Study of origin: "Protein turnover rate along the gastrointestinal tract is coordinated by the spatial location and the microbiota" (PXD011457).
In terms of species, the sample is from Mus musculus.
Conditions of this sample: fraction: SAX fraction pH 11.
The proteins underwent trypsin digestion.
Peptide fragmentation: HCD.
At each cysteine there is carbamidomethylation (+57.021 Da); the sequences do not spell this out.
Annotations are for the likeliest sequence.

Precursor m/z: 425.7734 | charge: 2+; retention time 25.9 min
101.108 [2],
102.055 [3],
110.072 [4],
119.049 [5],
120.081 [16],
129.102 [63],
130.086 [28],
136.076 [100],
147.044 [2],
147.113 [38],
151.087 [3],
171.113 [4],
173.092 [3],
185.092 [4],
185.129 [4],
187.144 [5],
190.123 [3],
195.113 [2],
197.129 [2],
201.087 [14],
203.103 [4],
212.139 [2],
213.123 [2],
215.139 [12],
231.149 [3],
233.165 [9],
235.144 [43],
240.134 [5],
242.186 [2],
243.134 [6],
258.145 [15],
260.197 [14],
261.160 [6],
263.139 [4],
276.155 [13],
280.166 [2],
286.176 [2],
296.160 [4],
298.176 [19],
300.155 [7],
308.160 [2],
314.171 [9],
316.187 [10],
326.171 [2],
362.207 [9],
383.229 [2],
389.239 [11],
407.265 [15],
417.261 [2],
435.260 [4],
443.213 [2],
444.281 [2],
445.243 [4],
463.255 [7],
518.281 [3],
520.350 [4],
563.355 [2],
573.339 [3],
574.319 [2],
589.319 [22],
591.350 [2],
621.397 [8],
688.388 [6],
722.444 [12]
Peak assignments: y1-H2O 129.102, y1 147.113, y1-NH3 130.086, int. TTI-H2O 298.176, imm. F 120.081, y3 407.265, y2 260.197, y6 722.444, int. TTI 316.187, int. TIF 362.207, b3-NH3 314.171, y5 621.397, int. TTIF 463.255, y4 520.350, b5-H2O 573.339, a5 563.355, y2-H2O 242.186, a1 101.108, b5 591.350, b4 444.281, b2-H2O 212.139, precursor-NH3^2 417.261, b2-NH3 213.123, b5-NH3 574.319
Assignment: KTTIFIK
Certainty: 99%
PTMs: none; Formula: C41H71N9O10; Calculated monoisotopic mass: 849.5324 Da; Precursor error: -0.2 ppm; Cleavages seen: 6 of 6; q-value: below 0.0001; Protein's organism: Mus musculus; Neutral mass: 849.532 Da; Stretches of unproven order: none
Likely co-fragmented peptide: YVAEIEK, charge 2, m/z 426.23; its peaks: b2 263.139, y2 276.155, y3 389.239, y4 518.281, y5 589.319, y6 688.388